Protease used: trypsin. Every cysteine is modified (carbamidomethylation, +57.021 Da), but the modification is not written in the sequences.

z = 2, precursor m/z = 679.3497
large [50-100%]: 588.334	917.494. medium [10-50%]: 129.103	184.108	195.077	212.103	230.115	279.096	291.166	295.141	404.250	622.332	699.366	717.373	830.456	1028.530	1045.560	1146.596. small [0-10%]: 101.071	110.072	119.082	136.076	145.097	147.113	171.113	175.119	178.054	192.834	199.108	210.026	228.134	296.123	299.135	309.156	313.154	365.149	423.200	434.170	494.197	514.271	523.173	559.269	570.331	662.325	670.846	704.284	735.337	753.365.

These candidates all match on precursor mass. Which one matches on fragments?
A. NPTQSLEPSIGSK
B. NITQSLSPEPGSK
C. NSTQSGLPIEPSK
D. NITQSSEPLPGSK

It is A, NPTQSLEPSIGSK.

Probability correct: 0.99
Matched peaks: 101.071 Q immonium, 129.103 y1-H2O, 147.113 y1, 171.113 int. IG, 184.108 a2, 195.077 b2-NH3, 199.108 int. PT, 212.103 b2, 230.115 int. TQ, 291.166 y3, 295.141 b3-H2O, 296.123 b3-NH3, 313.154 b3, 404.250 y4, 423.200 b4-H2O, 514.271 y10-H2O++, 570.331 y6-H2O, 588.334 y6, 622.332 y12++, 670.846 precursor-NH3++, 699.366 y7-H2O, 717.373 y7, 830.456 y8, 917.494 y9, 1028.530 y10-NH3, 1045.560 y10, 1146.596 y11